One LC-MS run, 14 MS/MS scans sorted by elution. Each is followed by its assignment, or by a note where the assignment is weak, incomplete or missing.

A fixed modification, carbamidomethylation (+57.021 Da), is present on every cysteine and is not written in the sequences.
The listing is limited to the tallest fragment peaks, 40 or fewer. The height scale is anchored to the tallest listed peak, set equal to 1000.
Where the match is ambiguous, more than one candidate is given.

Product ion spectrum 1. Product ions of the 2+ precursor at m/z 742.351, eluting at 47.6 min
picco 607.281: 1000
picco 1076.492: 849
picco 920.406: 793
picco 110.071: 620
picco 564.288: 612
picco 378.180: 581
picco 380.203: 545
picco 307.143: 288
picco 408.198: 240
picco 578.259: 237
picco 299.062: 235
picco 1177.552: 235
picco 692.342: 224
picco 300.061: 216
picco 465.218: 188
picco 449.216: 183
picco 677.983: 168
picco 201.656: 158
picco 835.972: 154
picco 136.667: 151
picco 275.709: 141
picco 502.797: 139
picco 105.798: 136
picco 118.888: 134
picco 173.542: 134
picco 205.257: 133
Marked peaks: nothing assigned
Match: unknown

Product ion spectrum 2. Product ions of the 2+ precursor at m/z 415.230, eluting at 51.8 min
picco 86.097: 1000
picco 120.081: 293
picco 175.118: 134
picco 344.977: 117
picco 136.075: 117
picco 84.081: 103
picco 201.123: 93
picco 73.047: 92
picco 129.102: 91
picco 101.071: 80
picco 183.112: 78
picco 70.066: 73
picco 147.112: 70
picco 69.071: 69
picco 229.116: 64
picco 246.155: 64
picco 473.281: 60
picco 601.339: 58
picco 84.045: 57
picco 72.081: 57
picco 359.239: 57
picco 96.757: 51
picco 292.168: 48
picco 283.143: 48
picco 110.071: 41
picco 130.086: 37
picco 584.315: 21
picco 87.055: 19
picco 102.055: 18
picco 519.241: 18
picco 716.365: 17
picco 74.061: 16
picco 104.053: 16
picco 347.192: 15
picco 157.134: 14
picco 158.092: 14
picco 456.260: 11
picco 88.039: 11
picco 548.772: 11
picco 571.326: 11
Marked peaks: [(175.118, "y1"), (246.155, "y2"), (359.239, "y3"), (473.281, "y4"), (601.339, "y5"), (716.365, "y6"), (229.116, "b2"), (158.092, "y1-NH3"), (456.260, "y4-NH3"), (201.123, "a2"), (84.045, "imm(Q-NH3)"), (86.097, "imm(L/I)"), (87.055, "imm(N)"), (88.039, "imm(D)"), (101.071, "imm(Q)")]
Match: IDQNLAR [highly likely, 95%]
Formula: C34H60N12O12; Monoisotopic mass: 828.4454 Da

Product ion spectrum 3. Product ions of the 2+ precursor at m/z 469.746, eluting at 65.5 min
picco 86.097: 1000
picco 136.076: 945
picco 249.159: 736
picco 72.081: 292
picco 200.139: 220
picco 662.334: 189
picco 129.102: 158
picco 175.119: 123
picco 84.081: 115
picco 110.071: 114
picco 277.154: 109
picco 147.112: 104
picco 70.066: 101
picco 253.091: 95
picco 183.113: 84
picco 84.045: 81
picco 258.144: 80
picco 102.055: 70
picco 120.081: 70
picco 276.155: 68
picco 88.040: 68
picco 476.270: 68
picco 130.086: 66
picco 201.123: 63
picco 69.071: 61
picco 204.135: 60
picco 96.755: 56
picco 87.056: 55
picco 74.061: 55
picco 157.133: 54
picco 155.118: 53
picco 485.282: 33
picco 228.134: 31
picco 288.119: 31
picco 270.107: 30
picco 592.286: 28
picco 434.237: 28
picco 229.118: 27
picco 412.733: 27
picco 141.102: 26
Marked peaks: [(147.112, "y1"), (276.155, "y2"), (476.270, "y4"), (662.334, "y6"), (277.154, "b2"), (129.102, "y1-H2O"), (130.086, "y1-NH3"), (258.144, "y2-H2O"), (249.159, "a2"), (183.113, "internal-TV-H2O"), (201.123, "internal-TV"), (229.118, "internal-VE"), (270.107, "internal-ADT-H2O"), (288.119, "internal-ADT"), (72.081, "imm(V)"), (74.061, "imm(T)"), (84.045, "imm(E-H2O)"), (84.081, "imm(K-NH3)"), (86.097, "imm(L/I)"), (88.040, "imm(D)"), (102.055, "imm(E)"), (136.076, "imm(Y)")]
Match: YIADTVEK [more likely than not, 65%]; alternatively none of these [less likely, 35%]

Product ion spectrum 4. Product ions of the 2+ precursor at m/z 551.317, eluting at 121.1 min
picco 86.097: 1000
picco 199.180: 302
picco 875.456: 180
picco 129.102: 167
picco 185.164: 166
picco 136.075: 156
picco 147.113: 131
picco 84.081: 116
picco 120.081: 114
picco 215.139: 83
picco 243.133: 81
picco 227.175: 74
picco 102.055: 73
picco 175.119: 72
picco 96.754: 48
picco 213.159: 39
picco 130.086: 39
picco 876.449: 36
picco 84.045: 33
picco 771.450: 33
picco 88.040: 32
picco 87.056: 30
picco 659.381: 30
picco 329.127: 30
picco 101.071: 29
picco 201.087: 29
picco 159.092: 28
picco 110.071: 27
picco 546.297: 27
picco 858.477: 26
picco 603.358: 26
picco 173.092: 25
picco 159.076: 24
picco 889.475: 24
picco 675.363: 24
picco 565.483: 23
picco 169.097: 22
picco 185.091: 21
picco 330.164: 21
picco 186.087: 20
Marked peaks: [(175.119, "y1"), (546.297, "y5"), (659.381, "y6"), (875.456, "y8"), (227.175, "b2"), (199.180, "a2"), (215.139, "internal-EI-CO"), (243.133, "internal-EI"), (330.164, "internal-ISE"), (84.045, "imm(E-H2O)"), (86.097, "imm(L/I)"), (87.056, "imm(N)"), (102.055, "imm(E)")]
Match: IISEIGNTVR [about even, 55%]; alternatively none of these [about even, 45%]

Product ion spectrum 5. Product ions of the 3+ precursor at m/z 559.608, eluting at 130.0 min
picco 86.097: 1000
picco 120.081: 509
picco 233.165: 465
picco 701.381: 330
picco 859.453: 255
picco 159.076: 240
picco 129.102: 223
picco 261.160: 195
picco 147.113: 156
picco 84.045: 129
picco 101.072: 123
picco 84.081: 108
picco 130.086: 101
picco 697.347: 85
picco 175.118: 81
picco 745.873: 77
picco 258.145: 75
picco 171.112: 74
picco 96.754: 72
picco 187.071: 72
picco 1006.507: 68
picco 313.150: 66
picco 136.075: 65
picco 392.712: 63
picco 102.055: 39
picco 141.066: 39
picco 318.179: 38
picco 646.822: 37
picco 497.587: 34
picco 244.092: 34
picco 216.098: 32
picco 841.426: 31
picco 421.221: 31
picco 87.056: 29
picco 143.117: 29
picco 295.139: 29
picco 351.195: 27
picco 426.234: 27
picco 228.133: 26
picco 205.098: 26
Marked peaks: [(147.113, "y1"), (261.160, "y4++"), (646.822, "y10++"), (697.347, "y11++"), (745.873, "y12++"), (497.587, "y12+++"), (187.071, "b2"), (129.102, "y1-H2O"), (130.086, "y1-NH3"), (258.145, "y2-NH3"), (159.076, "a2"), (228.133, "internal-VQ"), (84.045, "imm(E-H2O)"), (84.081, "imm(K-NH3)"), (86.097, "imm(L/I)"), (101.072, "imm(Q)"), (102.055, "imm(E)"), (120.081, "imm(F)")]
Match: DAPTEEREDLFVQK [more likely than not, 80%]; alternatively none of these [less likely, 20%]

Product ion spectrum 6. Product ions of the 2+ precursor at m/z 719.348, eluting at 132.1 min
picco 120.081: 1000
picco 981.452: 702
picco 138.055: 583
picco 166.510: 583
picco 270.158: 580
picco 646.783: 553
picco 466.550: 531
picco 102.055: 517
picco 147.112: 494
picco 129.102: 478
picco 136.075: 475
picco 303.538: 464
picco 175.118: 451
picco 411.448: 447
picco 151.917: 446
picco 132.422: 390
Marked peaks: nothing assigned
Match: no reliable match

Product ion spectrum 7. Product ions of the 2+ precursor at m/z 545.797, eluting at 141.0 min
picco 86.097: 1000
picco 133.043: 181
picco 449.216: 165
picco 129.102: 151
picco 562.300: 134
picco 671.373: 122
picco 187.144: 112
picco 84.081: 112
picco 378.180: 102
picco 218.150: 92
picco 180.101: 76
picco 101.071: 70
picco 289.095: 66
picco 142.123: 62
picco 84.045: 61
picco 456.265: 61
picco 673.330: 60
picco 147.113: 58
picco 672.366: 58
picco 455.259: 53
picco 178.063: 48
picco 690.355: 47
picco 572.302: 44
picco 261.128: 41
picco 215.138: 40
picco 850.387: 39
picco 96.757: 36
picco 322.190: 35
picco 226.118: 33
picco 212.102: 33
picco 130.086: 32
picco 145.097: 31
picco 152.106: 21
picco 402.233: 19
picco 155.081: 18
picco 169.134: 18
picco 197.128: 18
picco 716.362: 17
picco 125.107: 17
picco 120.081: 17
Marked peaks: [(147.113, "y1"), (671.373, "b5"), (129.102, "y1-H2O"), (130.086, "y1-NH3"), (101.071, "a1"), (84.045, "imm(Q-NH3)"), (84.081, "imm(K-NH3)"), (86.097, "imm(L/I)"), (133.043, "imm(C(cam))")]
Match: QLRCILCK [less likely, 30%]; alternatively none of these [more likely than not, 70%]
Apparently also in the isolation window: LTNKDVICQIACAK, charge 3, m/z 545.28; its peaks: b2 215.138, y2 218.150, y3 378.180, y4 449.216, y5 562.300, b5 572.302, y7 850.387

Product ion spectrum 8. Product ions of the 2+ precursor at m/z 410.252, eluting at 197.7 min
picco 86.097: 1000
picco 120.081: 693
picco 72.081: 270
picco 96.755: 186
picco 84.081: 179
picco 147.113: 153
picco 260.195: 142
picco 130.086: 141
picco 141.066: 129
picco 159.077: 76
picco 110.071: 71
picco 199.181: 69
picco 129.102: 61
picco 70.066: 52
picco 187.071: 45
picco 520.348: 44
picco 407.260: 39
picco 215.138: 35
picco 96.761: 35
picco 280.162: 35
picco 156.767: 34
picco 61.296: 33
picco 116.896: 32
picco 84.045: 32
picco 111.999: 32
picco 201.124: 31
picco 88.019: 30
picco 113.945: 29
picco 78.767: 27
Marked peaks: [(147.113, "y1"), (260.195, "y2"), (407.260, "y3"), (520.348, "y4"), (187.071, "b2"), (129.102, "y1-H2O"), (130.086, "y1-NH3"), (159.077, "a2"), (84.081, "imm(K-NH3)"), (86.097, "imm(L/I)"), (120.081, "imm(F)")]
Match: ADILFIK [highly likely, 85%]; alternatively none of these [less likely, 15%]
Formula: C40H66N8O10; Monoisotopic mass: 818.4902 Da

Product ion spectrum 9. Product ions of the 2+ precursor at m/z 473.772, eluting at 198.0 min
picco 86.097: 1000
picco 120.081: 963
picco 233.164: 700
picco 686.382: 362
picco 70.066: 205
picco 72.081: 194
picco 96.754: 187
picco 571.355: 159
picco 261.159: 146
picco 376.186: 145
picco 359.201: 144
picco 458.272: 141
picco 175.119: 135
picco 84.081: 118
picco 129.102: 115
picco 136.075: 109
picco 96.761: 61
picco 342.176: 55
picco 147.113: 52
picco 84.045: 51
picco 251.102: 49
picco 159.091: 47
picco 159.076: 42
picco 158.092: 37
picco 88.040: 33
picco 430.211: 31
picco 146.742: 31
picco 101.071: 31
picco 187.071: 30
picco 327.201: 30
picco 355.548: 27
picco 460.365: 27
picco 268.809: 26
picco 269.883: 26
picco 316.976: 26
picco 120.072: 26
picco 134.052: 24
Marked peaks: nothing assigned
Match: unidentified

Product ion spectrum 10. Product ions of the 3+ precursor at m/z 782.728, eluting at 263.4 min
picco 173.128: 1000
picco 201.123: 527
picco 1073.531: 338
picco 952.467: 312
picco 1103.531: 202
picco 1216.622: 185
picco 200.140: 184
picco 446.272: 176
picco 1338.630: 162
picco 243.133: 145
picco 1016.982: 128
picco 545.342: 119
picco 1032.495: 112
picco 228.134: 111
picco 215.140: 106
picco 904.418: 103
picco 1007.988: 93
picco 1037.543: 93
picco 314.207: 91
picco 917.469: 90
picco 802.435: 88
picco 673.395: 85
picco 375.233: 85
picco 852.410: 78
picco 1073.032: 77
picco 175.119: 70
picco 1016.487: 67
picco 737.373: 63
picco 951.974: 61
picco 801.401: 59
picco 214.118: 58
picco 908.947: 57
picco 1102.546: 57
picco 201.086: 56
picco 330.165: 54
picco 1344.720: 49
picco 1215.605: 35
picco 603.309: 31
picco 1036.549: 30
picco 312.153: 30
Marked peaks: nothing assigned
Match: unassigned

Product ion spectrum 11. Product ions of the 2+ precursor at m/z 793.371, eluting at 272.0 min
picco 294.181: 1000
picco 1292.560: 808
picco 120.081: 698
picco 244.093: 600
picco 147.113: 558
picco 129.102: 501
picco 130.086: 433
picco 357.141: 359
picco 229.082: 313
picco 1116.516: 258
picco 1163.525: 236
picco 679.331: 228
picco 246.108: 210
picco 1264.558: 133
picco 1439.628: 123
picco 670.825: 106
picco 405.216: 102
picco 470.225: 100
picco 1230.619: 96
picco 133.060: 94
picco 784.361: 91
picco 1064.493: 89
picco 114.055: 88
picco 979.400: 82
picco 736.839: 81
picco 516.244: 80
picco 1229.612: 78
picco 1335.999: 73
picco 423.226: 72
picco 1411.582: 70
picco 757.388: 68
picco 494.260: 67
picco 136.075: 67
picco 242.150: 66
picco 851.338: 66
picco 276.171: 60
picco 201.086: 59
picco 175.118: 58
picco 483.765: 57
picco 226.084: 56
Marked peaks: nothing assigned
Match: unassigned

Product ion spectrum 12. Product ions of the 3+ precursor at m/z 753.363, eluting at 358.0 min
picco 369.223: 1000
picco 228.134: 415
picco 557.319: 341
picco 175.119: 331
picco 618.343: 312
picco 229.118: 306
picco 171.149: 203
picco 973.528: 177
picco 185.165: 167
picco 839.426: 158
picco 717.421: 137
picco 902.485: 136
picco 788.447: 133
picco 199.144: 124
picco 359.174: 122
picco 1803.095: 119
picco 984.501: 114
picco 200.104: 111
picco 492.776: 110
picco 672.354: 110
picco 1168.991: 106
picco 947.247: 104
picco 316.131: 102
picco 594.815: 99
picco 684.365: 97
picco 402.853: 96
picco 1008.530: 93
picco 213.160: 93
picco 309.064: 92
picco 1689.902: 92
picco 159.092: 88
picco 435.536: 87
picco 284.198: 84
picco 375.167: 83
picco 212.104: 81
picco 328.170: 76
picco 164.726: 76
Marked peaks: nothing assigned
Match: not identified

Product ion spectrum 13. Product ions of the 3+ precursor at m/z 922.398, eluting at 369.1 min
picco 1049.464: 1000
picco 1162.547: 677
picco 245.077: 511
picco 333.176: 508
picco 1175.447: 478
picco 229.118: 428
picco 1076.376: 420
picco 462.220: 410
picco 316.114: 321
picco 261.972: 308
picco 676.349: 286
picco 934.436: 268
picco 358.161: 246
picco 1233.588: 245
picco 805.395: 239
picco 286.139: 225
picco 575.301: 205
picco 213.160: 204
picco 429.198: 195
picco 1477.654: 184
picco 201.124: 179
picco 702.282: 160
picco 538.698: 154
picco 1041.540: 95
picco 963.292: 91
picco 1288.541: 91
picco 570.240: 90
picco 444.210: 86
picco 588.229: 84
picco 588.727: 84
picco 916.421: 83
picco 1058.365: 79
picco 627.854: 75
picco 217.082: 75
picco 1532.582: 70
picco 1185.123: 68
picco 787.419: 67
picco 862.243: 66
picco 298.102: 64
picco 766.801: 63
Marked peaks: nothing assigned
Match: no peptide assigned

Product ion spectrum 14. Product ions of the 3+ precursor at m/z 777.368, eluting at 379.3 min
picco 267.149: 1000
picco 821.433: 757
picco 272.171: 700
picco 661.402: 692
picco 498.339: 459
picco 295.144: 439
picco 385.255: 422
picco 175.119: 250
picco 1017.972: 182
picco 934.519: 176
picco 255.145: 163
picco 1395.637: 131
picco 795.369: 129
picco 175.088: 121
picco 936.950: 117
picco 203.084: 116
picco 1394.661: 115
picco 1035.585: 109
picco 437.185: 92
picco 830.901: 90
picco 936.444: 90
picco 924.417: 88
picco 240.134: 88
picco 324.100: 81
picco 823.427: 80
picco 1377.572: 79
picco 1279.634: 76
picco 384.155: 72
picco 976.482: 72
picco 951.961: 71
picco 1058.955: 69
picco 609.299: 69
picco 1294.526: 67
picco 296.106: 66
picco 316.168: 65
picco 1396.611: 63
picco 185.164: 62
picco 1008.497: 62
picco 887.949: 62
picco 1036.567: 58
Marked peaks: nothing assigned
Match: unknown

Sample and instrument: Source species: Trichoplax sp. H2. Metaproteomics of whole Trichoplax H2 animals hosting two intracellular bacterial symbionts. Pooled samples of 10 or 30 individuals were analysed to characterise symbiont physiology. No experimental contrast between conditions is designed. Sample details: material: whole animals. enzyme=trypsin. Fragmentation was carried out by HCD, with Q Exactive as the instrument.